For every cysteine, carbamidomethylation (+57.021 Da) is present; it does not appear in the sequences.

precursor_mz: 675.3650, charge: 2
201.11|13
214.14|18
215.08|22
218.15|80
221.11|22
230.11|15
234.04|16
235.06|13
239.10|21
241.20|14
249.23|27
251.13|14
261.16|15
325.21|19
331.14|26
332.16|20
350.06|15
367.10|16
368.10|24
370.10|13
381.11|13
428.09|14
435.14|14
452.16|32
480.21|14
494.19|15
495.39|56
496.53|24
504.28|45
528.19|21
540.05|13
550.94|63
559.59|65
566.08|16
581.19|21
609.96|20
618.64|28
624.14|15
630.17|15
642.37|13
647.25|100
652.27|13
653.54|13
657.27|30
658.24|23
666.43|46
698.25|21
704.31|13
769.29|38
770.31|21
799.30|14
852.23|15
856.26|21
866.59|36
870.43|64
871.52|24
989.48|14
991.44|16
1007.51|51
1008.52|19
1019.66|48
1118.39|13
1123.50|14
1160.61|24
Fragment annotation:
mz,ion
218.15,y2
870.43,y8
1007.51,y9
666.43,precursor-H2O(2+)
504.28,y9(2+)
769.29,y7
331.14,y3
871.52,y8 M+1
215.08,b2
770.31,y7 M+1
581.19,b5
698.25,y6
856.26,b8
325.21,b3-H2O
1008.52,y9 M+1
991.44,a9
494.19,y4
989.48,y9-H2O
480.21,b4
799.30,b7
201.11,y2-NH3
652.27,b6
Possible peptides:
  ITQHTAFGYLAK - 0.99
Modifications: none | Elemental formula: C63H96N16O17 | Backbone bonds with an ion: 9 of 11 | Protein: High-affinity zinc uptake system protein ZnuA (znuA, O34966) | Residues: 209-220 | Organism: Bacillus subtilis | Peptide ends: one end was not made by the enzyme | Order not fixed by the main ion series: I1-T2, A11-K12

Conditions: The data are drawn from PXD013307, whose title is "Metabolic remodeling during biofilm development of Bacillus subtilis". Sample source (organism): Bacillus subtilis subsp. subtilis NCIB 3610 = ATCC 6051 = DSM 10. Conditions of this sample: strain: NCIB 3610; material: pellicle biofilm cells; time: 28 h. The peptides come from proteins digested with trypsin. Peptides were fragmented with HCD. The fragment scans are low resolution (about ±0.5 m/z).